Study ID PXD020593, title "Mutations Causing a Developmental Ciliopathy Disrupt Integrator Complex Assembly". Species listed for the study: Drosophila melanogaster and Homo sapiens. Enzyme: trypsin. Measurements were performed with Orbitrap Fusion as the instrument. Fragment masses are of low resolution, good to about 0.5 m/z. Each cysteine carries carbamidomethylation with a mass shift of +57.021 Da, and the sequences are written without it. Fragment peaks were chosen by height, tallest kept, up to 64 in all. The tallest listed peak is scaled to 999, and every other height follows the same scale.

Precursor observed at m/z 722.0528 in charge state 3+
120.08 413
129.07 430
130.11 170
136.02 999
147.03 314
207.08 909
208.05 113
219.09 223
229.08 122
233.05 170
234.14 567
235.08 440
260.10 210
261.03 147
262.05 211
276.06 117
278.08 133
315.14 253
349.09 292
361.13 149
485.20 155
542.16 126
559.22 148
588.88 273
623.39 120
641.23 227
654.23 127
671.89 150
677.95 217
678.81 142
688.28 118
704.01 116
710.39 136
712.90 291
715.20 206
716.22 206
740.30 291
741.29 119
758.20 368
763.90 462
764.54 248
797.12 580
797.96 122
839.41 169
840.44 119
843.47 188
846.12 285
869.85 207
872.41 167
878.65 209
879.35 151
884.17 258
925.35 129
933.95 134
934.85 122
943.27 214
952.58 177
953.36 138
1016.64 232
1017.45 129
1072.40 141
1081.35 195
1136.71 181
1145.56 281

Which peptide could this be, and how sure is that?
MQTGHVEVEADKVVVLNPAK (confident)

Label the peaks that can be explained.
  129.07 y1-H2O
  147.03 y1
  260.10 b2
  278.08 b5 2+
  315.14 y3
  361.13 b3
  641.23 y6
  654.23 b6
  712.90 b13 2+
  716.22 prec-H2O 3+
  740.30 y7
  741.29 y7 isotope
  839.41 y8
  925.35 b17 2+

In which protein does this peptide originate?
Aspartyl-tRNA synthetase, mitochondrial, isoform D (AspRS-m, M9PDL2, Drosophila melanogaster), residues 545 to 564.

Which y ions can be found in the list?
y1, y3, y6, y7 and y8.

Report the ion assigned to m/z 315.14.
At m/z 315.14 the ion is y3, which denotes the last 3 residues (PAK), charge 1+.

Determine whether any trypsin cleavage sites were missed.
Count: 1. Location: after K12.